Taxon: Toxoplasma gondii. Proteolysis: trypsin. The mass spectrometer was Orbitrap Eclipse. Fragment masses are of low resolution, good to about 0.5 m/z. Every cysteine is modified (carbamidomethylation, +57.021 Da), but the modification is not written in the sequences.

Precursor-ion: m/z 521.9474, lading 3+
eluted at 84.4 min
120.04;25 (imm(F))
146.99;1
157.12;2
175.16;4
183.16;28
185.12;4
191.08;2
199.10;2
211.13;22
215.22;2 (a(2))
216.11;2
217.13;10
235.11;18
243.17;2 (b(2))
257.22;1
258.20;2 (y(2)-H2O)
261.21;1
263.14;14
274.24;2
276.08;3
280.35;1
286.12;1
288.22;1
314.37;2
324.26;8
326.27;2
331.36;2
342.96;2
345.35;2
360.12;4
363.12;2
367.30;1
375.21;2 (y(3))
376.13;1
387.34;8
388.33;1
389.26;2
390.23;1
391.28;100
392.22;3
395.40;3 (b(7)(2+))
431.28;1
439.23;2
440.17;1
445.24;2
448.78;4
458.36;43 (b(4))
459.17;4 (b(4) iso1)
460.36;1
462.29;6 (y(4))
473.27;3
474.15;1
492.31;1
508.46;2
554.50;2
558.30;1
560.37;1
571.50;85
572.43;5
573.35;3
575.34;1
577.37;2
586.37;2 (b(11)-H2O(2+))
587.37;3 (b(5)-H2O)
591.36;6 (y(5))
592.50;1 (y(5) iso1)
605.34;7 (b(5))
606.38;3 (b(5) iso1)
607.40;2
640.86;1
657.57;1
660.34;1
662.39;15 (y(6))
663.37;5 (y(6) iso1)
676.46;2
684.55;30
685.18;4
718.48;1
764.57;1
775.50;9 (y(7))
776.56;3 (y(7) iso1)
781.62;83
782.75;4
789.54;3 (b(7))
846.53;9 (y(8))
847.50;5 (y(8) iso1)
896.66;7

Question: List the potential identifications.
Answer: {"LESQFLALAESVEK": "99%"}

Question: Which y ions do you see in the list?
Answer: y3, y4, y5, y6, y7 and y8.